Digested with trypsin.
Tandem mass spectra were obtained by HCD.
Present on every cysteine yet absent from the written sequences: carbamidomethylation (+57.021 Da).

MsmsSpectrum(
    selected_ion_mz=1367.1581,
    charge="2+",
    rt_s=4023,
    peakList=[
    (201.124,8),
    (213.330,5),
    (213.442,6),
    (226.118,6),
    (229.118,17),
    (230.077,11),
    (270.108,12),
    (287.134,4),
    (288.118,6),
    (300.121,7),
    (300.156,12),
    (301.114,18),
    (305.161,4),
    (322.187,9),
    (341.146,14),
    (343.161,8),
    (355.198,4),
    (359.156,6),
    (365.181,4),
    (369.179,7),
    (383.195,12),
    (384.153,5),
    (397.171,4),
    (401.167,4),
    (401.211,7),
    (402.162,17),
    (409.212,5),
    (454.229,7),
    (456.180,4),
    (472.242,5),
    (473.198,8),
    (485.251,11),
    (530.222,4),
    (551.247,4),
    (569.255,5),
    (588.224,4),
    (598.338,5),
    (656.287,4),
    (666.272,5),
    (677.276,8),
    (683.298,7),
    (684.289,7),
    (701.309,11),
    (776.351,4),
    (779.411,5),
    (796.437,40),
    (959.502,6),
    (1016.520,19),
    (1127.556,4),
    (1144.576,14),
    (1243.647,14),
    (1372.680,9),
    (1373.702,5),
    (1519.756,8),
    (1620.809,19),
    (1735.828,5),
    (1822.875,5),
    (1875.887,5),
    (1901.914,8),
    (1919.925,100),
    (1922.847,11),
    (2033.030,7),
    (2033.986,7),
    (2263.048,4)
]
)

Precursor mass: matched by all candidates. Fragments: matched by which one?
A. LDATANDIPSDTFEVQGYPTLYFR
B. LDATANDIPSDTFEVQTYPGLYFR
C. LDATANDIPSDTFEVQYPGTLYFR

Answer: A, LDATANDIPSDTFEVQGYPTLYFR. The counts of b and y ions that match are 19 for A, 17 for B and 17 for C.

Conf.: high, 99%
Assignments:
m/z 201.12: a2
m/z 229.12: b2
m/z 230.08: int ND
m/z 270.11: int DAT-H2O
m/z 287.13: int TAN
m/z 288.12: int DAT
m/z 300.12: int PSD
m/z 300.16: b3
m/z 301.11: int AND
m/z 305.16: y2-NH3
m/z 322.19: y2
m/z 343.16: int NDI
m/z 359.16: int DATA
m/z 383.20: b4-H2O
m/z 401.17: int PSDT
m/z 402.16: int TAND
m/z 454.23: b5-H2O
m/z 472.24: b5
m/z 485.25: y3
m/z 569.26: b6-NH3
m/z 598.34: y4
m/z 677.28: int PSDTFE
m/z 683.30: b7-H2O
m/z 684.29: b7-NH3
m/z 701.31: b7
m/z 779.41: y6-NH3
m/z 796.44: y6
m/z 959.50: y7
m/z 1016.52: y8
m/z 1127.56: y9-NH3
m/z 1144.58: y9
m/z 1243.65: y10
m/z 1372.68: y11
m/z 1519.76: y12
m/z 1620.81: y13
m/z 1735.83: y14
m/z 1822.88: y15
m/z 1901.91: y16-H2O
m/z 1919.93: y16
m/z 2033.03: y17